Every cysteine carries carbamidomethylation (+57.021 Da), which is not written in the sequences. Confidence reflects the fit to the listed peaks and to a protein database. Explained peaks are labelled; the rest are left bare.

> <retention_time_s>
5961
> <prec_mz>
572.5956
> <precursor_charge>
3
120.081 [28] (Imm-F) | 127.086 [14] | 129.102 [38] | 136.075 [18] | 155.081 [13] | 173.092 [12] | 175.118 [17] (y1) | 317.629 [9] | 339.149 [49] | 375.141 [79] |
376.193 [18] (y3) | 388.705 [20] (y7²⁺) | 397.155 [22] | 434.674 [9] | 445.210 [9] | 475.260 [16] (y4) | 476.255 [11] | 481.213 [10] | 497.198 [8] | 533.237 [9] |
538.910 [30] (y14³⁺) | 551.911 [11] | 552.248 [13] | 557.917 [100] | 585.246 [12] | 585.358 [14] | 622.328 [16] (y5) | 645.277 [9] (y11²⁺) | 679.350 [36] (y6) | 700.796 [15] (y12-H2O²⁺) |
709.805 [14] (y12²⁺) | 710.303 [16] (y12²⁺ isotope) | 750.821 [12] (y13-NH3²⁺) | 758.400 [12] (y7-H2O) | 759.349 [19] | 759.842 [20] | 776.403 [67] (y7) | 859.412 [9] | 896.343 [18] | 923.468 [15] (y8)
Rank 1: TPVEVNDFPGFVSNR, carrying a calcium ion in place of two protons (+37.947 Da) at an undetermined site
P(correct): 0.90
Taxon: Bacillus atrophaeus | Measured neutral mass: 1714.765 Da

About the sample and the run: The sample derives from Bacillus atrophaeus ATCC 9372. Recorded for this sample: strain: ATCC 9372; material: spores; extract: SDS-PAGE single band, trypsin digest. Digestion of the proteins employed trypsin. The experiment used Q Exactive HF as its mass spectrometer.